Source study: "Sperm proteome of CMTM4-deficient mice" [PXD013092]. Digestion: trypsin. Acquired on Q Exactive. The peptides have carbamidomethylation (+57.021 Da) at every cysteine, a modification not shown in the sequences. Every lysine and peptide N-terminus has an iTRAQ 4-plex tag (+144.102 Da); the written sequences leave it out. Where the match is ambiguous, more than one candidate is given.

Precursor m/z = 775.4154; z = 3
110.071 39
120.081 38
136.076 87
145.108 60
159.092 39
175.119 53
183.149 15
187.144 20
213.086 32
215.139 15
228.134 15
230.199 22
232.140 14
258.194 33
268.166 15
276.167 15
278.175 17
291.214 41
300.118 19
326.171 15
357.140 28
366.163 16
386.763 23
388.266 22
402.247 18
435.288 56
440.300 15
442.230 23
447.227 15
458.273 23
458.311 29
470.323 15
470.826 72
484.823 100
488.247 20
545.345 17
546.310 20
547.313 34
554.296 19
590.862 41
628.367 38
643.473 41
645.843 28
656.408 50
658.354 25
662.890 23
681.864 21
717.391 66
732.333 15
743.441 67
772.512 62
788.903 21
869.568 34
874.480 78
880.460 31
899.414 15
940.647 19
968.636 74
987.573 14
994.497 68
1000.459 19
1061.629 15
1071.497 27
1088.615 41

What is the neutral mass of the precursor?
2323.224 Da, the result of (m/z minus 1.00728) times 3.

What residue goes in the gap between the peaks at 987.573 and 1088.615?
The difference is 101.042, which corresponds to threonine (T), residue mass 101.048.

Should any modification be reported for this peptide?
Yes, it carries deamidation on N6.

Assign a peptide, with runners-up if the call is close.
LSISGN[+0.9840]YNLETLMSPLGITR
Match confidence: 98%

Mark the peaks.
136.076 imm(Y), 874.480 y8, 994.497 b8, 743.441 y7, 717.391 b6, 145.108 tag ion, 175.119 y1, 656.408 y6, 1088.615 y10, 258.194 b1, 880.460 b7, 458.311 b3, 230.199 a1, 545.345 b4, 440.300 b3-H2O, 276.167 y2, 268.166 PLG internal, 987.573 y9

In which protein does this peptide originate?
Alpha-1-antitrypsin 1-5 (Serpina1e, Q00898), residues 309 to 328.

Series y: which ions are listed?
y1, y2, y6, y7, y8, y9 and y10.

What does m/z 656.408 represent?
m/z 656.408: y6, the last 6 residues (PLGITR), charge 1+.